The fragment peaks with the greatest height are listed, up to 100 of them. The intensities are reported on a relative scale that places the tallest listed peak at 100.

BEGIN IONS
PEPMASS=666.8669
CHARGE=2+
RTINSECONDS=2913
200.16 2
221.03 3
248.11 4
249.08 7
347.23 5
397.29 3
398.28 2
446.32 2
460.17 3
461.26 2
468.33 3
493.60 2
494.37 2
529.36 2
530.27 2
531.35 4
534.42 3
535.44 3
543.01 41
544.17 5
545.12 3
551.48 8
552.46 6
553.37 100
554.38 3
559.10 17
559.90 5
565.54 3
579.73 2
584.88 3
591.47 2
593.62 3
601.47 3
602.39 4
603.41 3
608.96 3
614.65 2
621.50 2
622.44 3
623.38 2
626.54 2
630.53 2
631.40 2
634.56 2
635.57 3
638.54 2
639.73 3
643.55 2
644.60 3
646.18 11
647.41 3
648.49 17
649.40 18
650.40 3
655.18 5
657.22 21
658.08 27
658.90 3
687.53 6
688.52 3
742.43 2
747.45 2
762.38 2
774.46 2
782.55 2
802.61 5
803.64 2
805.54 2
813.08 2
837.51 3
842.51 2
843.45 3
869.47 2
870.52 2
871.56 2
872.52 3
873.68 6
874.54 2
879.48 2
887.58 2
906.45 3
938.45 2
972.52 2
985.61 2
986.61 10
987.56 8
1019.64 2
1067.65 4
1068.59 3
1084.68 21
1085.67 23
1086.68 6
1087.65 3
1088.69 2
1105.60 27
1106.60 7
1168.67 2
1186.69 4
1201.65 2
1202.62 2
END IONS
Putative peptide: [Gln->pyro-Glu]-QHPNADKLVVTK (0.99)
Modified residues: cyclisation to pyroglutamate on the N-terminus
Formula: C59H97N17O18
Error: -0.4 ppm
Backbone bonds with an ion: 9 of 11
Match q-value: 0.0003
Protein match: Phenylalanine--tRNA ligase beta subunit (pheT, Q189P6)
Taxon: Clostridioides difficile
Order not fixed by the main ion series: Q1-H2, P3-N4
What each peak is: 248.11 (y(2)), 249.08 (b(2)), 347.23 (y(3)), 446.32 (y(4)), 460.17 (b(4)), 531.35 (b(5)), 543.01 (y(10)(2+)), 559.10 (y(5)), 646.18 (b(6)), 658.08 (parent-H2O(2+)), 687.53 (y(6)), 688.52 (y(6)+i), 802.61 (y(7)), 803.64 (y(7)+i), 869.47 (b(8)-H2O), 873.68 (y(8)), 874.54 (y(8)+i), 887.58 (b(8)), 986.61 (b(9)), 1084.68 (y(10)), 1085.67 (b(10)), 1086.68 (b(10)+i), 1168.67 (b(11)-H2O), 1186.69 (b(11))

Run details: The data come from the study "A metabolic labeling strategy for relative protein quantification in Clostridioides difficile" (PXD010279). The biological material was derived from Clostridioides difficile 630. Conditions of this sample: strain: 630Δerm; material: cells; extract: cytosolic protein fraction; medium: brain heart infusion (BHI) complex medium; time: late exponential phase; internal standard: 15N-labelled cells grown on 15N-CDCM. The enzyme used for digestion was trypsin. Spectra were recorded on LTQ Orbitrap Velos using CID fragmentation. MS2 resolution: low (0.5 m/z tolerance).